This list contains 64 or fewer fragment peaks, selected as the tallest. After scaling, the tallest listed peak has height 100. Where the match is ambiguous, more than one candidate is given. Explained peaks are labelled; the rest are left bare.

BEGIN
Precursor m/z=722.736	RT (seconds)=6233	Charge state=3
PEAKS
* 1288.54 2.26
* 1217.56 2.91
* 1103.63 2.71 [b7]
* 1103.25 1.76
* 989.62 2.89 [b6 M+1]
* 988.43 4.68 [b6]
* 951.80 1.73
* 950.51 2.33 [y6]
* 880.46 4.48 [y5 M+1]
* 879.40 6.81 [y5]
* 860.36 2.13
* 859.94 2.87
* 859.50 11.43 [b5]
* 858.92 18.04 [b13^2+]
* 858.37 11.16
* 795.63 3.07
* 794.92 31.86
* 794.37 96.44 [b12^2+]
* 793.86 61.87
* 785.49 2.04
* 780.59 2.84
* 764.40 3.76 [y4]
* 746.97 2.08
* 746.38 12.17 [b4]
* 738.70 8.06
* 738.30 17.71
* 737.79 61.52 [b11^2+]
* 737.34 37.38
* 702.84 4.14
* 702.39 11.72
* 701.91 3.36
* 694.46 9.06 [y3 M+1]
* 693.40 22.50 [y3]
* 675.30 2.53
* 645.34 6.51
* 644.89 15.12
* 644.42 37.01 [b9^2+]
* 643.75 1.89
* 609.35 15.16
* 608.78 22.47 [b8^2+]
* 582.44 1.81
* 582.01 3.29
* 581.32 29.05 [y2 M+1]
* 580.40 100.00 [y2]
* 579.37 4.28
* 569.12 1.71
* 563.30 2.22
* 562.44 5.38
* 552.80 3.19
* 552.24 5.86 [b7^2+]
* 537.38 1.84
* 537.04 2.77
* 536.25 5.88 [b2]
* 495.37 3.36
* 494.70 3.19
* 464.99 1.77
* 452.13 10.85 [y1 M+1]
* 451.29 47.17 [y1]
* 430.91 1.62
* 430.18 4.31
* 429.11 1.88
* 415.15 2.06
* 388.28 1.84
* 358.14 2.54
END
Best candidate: (tmtpro)-C(cam)APILEDLADAIEK(tmtpro)
Conf.: 0.99
Alternative assignments: none in contention
Modified residues: a TMTpro tag on the N-terminus, carbamidomethylation on C1 and a TMTpro tag on K14; Molecular formula: C83[13C]14H162N18[15N]4O30S; Monoisotopic mass: 2165.1899 Da; Matched intensity: 63%; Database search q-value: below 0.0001; From protein: Desferrioxamine E transporter (KY5_2920, A0A291Q8Q3); Position in protein: 335-348; Measured neutral mass: 2165.186 Da

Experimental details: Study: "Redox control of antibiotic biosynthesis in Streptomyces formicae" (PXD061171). The sample was prepared from Streptomyces formicae. Sample conditions: material: whole-cell biomass; medium: SFM agar; time: 5 days growth. Proteins were digested with trypsin. Fragmentation was carried out by CID, with Orbitrap Eclipse as the instrument. Fragments were measured at unit resolution, so match them within 0.5 m/z.